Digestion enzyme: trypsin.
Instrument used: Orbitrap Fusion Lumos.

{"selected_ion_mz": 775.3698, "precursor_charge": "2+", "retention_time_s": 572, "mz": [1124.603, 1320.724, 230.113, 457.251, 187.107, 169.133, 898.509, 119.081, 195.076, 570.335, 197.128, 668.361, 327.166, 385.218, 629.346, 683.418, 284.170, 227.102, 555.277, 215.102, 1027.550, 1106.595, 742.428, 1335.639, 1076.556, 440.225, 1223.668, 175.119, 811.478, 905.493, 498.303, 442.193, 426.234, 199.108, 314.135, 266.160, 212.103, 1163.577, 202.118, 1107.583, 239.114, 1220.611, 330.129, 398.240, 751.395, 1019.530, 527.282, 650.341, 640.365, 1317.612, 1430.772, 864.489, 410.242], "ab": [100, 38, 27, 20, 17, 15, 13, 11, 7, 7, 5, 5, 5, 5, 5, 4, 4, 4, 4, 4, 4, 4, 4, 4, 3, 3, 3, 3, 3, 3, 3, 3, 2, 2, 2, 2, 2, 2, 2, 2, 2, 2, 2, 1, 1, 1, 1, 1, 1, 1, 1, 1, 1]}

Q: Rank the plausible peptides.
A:
#1 DVDGSGNYLMLTHK	99%

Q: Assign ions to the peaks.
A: 187.107 [a(2)+] | 385.218 [y(3)+] | 629.346 [y(5)+] | 284.170 [y(2)+] | 215.102 [b(2)+] | 742.428 [y(6)+] | 1335.639 [y(12)+] | 1076.556 [y(9)+] | 905.493 [y(7)+] | 498.303 [y(4)+] | 266.160 [y(2)-H2O+] | 1163.577 [y(10)+] | 1220.611 [y(11)+] | 330.129 [b(3)+] | 1019.530 [y(8)+] | 1317.612 [y(12)-H2O+]

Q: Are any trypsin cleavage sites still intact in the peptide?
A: Missed cleavages: none.

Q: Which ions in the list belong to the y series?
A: y2, y3, y4, y5, y6, y7, y8, y9, y10, y11 and y12.

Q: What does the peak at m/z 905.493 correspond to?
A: mz=905.493; ion=y(7)+; description=the last 7 residues (YLMLTHK), charge 1+

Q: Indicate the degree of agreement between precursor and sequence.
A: The calculated value is m/z 775.3694, and the resulting error is +0.5 ppm.